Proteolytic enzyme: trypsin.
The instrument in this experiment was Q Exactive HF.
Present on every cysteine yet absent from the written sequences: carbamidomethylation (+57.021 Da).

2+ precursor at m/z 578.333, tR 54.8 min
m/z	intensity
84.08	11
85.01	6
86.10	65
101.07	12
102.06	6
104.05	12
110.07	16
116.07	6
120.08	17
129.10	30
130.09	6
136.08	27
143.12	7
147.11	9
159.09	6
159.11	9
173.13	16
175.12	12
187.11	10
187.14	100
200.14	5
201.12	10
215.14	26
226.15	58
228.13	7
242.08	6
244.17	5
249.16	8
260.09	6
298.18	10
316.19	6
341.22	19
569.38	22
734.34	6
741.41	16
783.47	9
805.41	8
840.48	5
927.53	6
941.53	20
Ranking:
1) TITVSAELPKP (prob. 0.99)
Modified residues: none | Formula: C52H90N12O17 | Share of listed intensity explained: 62% | Observed mass: 1154.651 Da | Peptide ends: one end was not made by the enzyme
Fragment ions:
84.08	11	immonium K-NH3
85.01	6	?
86.10	65	immonium L/I
101.07	12	?
102.06	6	immonium E
104.05	12	?
110.07	16	?
116.07	6	y1
120.08	17	?
129.10	30	?
130.09	6	?
136.08	27	?
143.12	7	?
147.11	9	?
159.09	6	?
159.11	9	int. VS-CO
173.13	16	int. TV-CO
175.12	12	?
187.11	10	int. VS
187.14	100	a2
200.14	5	?
201.12	10	int. TV
215.14	26	b2
226.15	58	y2-H2O
228.13	7	?
242.08	6	?
244.17	5	y2
249.16	8	?
260.09	6	?
298.18	10	b3-H2O
316.19	6	b3
341.22	19	y3
569.38	22	?
734.34	6	?
741.41	16	y7
783.47	9	?
805.41	8	?
840.48	5	y8
927.53	6	?
941.53	20	y9